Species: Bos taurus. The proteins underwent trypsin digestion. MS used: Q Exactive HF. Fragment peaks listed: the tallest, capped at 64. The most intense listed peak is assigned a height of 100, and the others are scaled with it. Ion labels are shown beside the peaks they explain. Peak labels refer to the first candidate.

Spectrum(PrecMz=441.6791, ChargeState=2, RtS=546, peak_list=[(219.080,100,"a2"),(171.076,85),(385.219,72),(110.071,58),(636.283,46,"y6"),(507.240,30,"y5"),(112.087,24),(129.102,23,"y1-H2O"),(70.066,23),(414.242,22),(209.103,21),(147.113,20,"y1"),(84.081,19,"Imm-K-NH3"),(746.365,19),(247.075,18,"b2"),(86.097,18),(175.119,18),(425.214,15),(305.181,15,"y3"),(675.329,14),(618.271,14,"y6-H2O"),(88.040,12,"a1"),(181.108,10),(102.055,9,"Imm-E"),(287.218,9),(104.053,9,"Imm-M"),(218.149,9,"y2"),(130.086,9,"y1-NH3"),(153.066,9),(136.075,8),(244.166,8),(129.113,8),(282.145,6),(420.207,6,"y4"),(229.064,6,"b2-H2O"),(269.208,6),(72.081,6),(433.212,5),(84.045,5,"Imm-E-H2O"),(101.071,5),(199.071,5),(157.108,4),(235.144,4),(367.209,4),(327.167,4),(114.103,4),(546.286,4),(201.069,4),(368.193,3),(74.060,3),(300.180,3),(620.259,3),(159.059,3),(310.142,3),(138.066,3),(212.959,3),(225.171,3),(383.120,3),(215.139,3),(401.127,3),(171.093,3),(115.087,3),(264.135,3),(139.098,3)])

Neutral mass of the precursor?
881.344 Da [(m/z − 1.00728) × 2].

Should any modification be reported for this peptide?
No, none.

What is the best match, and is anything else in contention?
DMESDSAK 99%

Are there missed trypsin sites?
Missed cleavages: none.

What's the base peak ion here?
m/z 219.080 corresponds to a2, i.e. the first 2 residues (DM), charge 1+, minus CO.

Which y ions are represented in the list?
y1, y2, y3, y4, y5 and y6.

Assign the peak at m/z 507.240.
At m/z 507.240: y5, corresponding to the last 5 residues (SDSAK), charge 1+.